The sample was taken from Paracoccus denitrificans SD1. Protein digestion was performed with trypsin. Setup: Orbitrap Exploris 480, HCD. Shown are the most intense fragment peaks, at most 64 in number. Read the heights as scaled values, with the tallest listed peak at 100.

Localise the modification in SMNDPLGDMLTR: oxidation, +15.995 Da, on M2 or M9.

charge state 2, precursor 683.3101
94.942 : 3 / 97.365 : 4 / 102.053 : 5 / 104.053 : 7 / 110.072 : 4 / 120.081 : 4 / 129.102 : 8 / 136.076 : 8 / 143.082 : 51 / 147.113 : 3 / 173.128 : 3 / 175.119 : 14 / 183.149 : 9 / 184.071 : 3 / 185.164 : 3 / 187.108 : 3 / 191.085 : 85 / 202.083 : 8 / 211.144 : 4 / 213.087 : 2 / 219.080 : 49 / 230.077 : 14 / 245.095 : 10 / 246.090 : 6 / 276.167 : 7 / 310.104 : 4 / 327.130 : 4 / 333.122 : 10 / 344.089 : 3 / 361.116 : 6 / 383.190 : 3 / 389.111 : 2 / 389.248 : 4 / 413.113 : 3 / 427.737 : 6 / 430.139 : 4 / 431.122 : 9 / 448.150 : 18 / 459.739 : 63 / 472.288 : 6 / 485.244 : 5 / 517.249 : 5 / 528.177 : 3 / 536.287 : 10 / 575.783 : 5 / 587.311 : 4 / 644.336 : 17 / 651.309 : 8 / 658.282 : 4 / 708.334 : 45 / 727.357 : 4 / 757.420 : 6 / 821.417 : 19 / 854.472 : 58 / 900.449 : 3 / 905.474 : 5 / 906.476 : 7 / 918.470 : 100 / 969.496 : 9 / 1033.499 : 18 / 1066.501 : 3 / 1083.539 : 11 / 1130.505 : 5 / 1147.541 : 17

The modification must be on M9, not on M2, to fit b2 at 219.080, y8 2+ at 459.739 and y8 at 918.470. The site is M9, and the peptide is written SMNDPLGDM[Oxidation]LTR.

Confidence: very high
Marked peaks: 175.119 = y1, 276.167 = y2, 389.248 = y3, 536.287 = y4, 651.309 = y5, 708.334 = y6, 821.417 = y7, 918.470 = y8, 459.739 = y8 2+, 1033.499 = y9, 517.249 = y9 2+, 1147.541 = y10, 219.080 = b2, 333.122 = b3, 448.150 = b4, 658.282 = b6, 472.288 = y4-CH4SO, 587.311 = y5-CH4SO, 644.336 = y6-CH4SO, 757.420 = y7-CH4SO, 854.472 = y8-CH4SO, 427.737 = y8-CH4SO 2+, 969.496 = y9-CH4SO, 1083.539 = y10-CH4SO, 1130.505 = y10-NH3, 430.139 = b4-H2O, 431.122 = b4-NH3, 528.177 = b5-NH3, 191.085 = a2, 183.149 = internal-PL-CO, 202.083 = internal-ND-CO, 211.144 = internal-PL, 213.087 = internal-DP, 230.077 = internal-ND, 246.090 = internal-MN, 327.130 = internal-NDP, 361.116 = internal-MND, 383.190 = internal-DPLG, 104.053 = imm M